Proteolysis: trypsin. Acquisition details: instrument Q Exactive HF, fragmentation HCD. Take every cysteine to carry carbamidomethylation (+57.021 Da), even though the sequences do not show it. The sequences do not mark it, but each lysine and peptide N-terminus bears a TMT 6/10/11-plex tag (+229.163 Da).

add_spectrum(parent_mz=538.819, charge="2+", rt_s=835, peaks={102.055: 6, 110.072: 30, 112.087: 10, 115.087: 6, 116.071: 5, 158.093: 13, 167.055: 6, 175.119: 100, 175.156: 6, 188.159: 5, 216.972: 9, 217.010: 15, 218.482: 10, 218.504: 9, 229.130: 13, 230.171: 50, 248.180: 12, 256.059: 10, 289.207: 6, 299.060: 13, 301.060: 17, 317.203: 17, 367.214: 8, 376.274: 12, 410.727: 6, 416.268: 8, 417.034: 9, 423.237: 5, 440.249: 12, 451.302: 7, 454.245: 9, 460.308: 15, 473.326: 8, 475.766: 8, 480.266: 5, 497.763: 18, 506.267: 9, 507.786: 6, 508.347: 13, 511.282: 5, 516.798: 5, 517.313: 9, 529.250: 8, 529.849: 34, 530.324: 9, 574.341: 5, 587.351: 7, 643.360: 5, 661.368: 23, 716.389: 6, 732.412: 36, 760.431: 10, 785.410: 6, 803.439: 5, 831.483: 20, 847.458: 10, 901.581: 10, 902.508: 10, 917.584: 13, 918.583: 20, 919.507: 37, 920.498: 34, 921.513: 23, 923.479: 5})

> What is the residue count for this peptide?
A total of 9 residues.

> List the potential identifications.
  SVTGSAVAR | 99%

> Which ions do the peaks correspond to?
- y1, 175.12
- y8, 760.43
- b1, 317.20
- b2, 416.27
- b3, 517.31
- b4, 574.34
- b5, 661.37
- b6, 732.41
- b7, 831.48
- b8, 902.51
- y1-NH3, 158.09
- y2-NH3, 229.13
- b5-H2O, 643.36
- a1, 289.21
- imm. R-NH3, 112.09
- tag ion, 230.17

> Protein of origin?
Clathrin coat assembly protein AP180 (Snap91, Q05140), residues 16 to 24.